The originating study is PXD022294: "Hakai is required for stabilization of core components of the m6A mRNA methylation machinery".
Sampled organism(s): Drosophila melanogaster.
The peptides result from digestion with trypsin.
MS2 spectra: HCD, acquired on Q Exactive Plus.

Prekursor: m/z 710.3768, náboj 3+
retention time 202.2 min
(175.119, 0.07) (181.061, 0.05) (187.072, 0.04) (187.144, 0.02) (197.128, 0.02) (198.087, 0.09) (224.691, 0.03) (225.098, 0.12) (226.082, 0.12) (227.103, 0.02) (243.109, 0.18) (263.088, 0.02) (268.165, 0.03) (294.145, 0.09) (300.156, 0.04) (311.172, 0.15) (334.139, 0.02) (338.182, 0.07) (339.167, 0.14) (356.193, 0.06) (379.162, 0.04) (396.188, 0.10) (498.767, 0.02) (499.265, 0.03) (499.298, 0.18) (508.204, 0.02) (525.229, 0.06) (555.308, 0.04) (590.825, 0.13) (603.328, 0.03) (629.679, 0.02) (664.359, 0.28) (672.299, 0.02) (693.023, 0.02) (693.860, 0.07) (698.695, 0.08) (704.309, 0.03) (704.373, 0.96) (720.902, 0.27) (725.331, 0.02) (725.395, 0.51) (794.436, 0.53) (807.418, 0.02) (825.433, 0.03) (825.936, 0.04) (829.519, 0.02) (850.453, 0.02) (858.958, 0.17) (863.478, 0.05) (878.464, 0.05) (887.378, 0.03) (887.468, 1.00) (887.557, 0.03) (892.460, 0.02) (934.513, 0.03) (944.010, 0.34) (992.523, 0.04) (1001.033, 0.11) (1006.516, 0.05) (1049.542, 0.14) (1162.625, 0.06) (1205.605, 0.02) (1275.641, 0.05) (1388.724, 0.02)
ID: QNIGEFLFALRDPEPQVR (confident, 99%)
Precursor mass error: +1.0 ppm; Explained intensity: 81%; Bond coverage: 13 of 17; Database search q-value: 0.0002; Source protein: Cullin-associated NEDD8-dissociated protein 1 (Cand1, Q9VKY2)
Matched peaks: y1+ 175.119, internal GE 187.072, b2-H2O+ 225.098, b2-NH3+ 226.082, internal PE 227.103, b2+ 243.109, internal IGE 300.156, internal GEF 334.139, b3-H2O+ 338.182, b3-NH3+ 339.167, b3+ 356.193, b4-NH3+ 396.188, y8++ 498.767, y4+ 499.298, b5-NH3+ 525.229, y9++ 555.308, y10++ 590.825, y16+++ 629.679, y11++ 664.359, b6-NH3+ 672.299, b12-H2O++ 693.860, p-H2O+++ 704.373, y12++ 720.902, y6+ 725.395, y13++ 794.436, y14++ 858.958, y15-H2O++ 878.464, y15++ 887.468, y16++ 944.010, y17-NH3++ 992.523, y17++ 1001.033, y10-H2O+ 1162.625